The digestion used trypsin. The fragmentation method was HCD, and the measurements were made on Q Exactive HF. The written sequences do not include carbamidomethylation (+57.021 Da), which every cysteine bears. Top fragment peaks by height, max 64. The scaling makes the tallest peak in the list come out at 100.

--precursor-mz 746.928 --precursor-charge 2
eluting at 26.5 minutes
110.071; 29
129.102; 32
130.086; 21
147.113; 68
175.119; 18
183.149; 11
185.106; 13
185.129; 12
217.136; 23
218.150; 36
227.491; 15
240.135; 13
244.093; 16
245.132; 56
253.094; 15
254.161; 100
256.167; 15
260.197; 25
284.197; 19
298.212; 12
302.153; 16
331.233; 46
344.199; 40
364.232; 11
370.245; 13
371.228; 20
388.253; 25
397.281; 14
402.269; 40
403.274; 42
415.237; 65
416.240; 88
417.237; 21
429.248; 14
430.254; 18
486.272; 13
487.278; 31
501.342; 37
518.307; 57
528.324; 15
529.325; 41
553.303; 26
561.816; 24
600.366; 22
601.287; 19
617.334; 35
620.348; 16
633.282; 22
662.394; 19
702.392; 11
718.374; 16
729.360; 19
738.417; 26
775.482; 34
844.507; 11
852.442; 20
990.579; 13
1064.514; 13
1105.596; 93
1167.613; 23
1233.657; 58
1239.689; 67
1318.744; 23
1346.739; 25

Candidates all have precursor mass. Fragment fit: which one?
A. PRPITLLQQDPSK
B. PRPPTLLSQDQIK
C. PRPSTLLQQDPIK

Option B. Looking at matched b and y ions, we get 5 for A, 15 for B and 8 for C.

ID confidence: 0.99
Assigned peaks: 254.161: b2; 1105.596: b10; 147.113: y1; 1239.689: y11; 1233.657: b11; 617.334: b11 2+; 775.482: b7; 129.102: y1-H2O; 487.278: b9-NH3 2+; 553.303: b10 2+; 738.417: precursor-NH3 2+; 1346.739: b12; 388.253: y3; 260.197: y2; 1318.744: a12; 130.086: y1-NH3; 371.228: y3-NH3; 662.394: b6; 430.254: b4-H2O; 718.374: y6; 620.348: y11 2+; 244.093: int(QD); 990.579: b9; 370.245: y3-H2O; 844.507: b8-H2O